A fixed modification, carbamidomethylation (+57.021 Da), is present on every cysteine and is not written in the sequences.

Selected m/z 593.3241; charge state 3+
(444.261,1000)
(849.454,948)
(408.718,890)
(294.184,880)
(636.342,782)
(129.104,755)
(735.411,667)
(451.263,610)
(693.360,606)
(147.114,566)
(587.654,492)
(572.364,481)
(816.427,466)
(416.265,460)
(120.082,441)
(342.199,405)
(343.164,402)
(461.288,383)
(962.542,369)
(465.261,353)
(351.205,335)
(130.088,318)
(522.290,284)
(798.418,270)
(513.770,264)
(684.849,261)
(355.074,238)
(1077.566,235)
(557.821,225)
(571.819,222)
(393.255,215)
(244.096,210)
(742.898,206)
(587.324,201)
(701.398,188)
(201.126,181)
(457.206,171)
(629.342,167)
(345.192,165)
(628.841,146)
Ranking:
* RTSVKEDLNVNEVFK (confidence 99%)
PTMs: none
Theoretical neutral mass: 1776.9370 Da
Precursor mass error: +7.6 ppm
Protein match: Ras-related protein Rab-23 (RAB23, Q9ULC3)
Observed mass: 1776.950 Da
Order not fixed by the main ion series: R1-S3, K5-E6
Ions assigned:
y1	147.114
y2	294.184
y3	393.255
y5	636.342
y6	735.411
y7	849.454
y8	962.542
y9	1077.566
b3	345.192
b4	444.261
b6	701.398
b6^2	351.205
b7	816.427
b7^2	408.718
b8^2	465.261
b10^2	571.819
b11^2	628.841
b12^2	693.360
b13^2	742.898
y1-H2O	129.104
y1-NH3	130.088
b6-H2O^2	342.199
b7-H2O	798.418
b9-NH3^2	513.770
b12-NH3^2	684.849
a4	416.265
prec-H2O^3	587.324
prec-NH3^3	587.654
internal-NE	244.096
internal-DLN	343.164
internal-NVNE	457.206
F immonium	120.082
b11^2 M+1	629.342

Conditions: Sample origin: Homo sapiens. MS/MS fragmentation: HCD.